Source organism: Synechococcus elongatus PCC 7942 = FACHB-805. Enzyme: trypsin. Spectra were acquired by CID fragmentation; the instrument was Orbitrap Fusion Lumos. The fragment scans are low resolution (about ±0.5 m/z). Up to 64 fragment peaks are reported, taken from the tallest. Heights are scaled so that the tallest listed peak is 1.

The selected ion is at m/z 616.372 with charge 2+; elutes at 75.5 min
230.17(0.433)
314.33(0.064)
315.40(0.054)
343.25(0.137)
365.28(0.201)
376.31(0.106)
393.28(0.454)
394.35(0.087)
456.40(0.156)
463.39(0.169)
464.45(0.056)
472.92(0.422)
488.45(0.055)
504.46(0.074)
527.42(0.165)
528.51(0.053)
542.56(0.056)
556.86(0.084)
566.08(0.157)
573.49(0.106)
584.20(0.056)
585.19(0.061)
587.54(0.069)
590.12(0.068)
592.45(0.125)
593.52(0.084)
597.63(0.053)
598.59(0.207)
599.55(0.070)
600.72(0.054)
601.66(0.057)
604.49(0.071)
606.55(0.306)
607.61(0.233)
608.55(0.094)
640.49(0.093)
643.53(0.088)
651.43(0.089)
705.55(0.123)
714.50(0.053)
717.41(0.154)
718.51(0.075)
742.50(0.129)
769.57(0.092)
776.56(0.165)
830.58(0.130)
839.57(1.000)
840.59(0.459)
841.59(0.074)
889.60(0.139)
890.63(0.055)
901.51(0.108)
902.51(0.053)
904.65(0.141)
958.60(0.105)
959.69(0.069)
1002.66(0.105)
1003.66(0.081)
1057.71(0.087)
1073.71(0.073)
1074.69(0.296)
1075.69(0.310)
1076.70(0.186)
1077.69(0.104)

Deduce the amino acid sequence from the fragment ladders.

The 2+ precursor at m/z 616.372 corresponds to a neutral mass of 1230.729 Da.

b series, reading in from the N-terminus, initial value a proton (1.007):
b1 393.28: +392.27 = Y with the terminal +229.16
b3 604.49: +211.21 = a gap that may be N + P (this step gives no order)
b4 717.41: +112.92 = L/I
b5 830.58: +113.17 = L/I
b6 901.51: +70.93 = A
b7 958.60: +57.09 = G
b8 1057.71: +99.11 = V
(MH+ - H2O) less the final b ion: 156.02 = R

From these steps alone: (tmt)-Y<211.21>LLAGVR. Read L as L or I.

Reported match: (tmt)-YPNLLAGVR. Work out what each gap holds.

211.21: PN, 211.096 by calculation
Total: 1230.729 Da calculated, 1230.729 Da from the precursor.

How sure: secure
Peak labels: a1 (365.28) | b1 (393.28) | b1 iso1 (394.35) | b3 (604.49) | b4 (717.41) | b4 iso1 (718.51) | y7 (742.50) | b5 (830.58) | y8 (839.57) | y8 iso1 (840.59) | b6 (901.51) | b6 iso1 (902.51) | b7 (958.60) | b7 iso1 (959.69) | b8 (1057.71)